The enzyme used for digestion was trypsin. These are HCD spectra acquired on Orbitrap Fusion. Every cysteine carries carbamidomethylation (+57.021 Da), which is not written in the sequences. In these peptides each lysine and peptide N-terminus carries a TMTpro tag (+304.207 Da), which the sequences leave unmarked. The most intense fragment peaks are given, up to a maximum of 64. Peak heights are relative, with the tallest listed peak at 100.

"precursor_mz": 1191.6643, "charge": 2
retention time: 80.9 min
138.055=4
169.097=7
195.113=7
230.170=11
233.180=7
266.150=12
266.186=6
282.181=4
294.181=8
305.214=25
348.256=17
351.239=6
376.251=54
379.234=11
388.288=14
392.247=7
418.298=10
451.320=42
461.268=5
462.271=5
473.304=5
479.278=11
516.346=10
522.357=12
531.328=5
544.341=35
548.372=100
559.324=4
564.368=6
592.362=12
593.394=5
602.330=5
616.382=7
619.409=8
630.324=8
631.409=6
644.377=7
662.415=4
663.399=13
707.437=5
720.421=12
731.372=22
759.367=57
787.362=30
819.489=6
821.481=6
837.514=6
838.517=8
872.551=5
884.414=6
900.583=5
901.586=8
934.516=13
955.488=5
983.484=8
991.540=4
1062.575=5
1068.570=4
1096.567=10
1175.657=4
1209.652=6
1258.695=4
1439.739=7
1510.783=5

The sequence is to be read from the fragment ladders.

The precursor, m/z 1191.6643 with charge state 2+, has neutral mass 2381.314 Da.

y series read C-terminus first; origin at water plus a proton (19.018):
y1 451.320: +432.302 = K(+304.21)
y2 522.357: +71.037 = A
y3 593.394: +71.037 = A
y4 707.437: +114.043 = N
y5 821.481: +114.044 = N
From the last y ion to the intact peptide (MH+): 1560.84 = residues not identified by this step

For the b series, read from the N-terminus and start from a proton (1.007):
b1 392.247: +391.240 = S with the terminal +304.21
b2 479.278: +87.031 = S
b3 592.362: +113.084 = L/I
b4 663.399: +71.037 = A
b5 720.421: +57.022 = G
b6 819.489: +99.068 = V
b7 934.516: +115.027 = D
b8 991.540: +57.024 = G
b9 1062.575: +71.035 = A
b10 1175.657: +113.082 = L/I

Given the precursor mass, the b ion at 1175.657 and the y ion at 821.481 break bonds that are 386.19 apart: residues not identified by this step

Combined: SSLAGVDGAL<gap 386.19>NNAAK. These steps give only the mass of each gap. L stands for leucine or isoleucine, which have the same mass.

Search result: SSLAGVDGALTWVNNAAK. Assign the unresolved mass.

386.19: TWV, 386.195 by calculation
Whole peptide: calculated 2381.320 Da, measured 2381.314.

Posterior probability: 99%
Peaks accounted for: 305.214 is intact tag, 392.247 is b(1), 451.320 is y(1), 461.268 is b(2)-H2O, 479.278 is b(2), 522.357 is y(2), 564.368 is a(3), 592.362 is b(3), 593.394 is y(3), 663.399 is b(4), 707.437 is y(4), 720.421 is b(5), 819.489 is b(6), 821.481 is y(5), 934.516 is b(7), 991.540 is b(8), 1062.575 is b(9), 1175.657 is b(10), 1258.695 is b(11)-H2O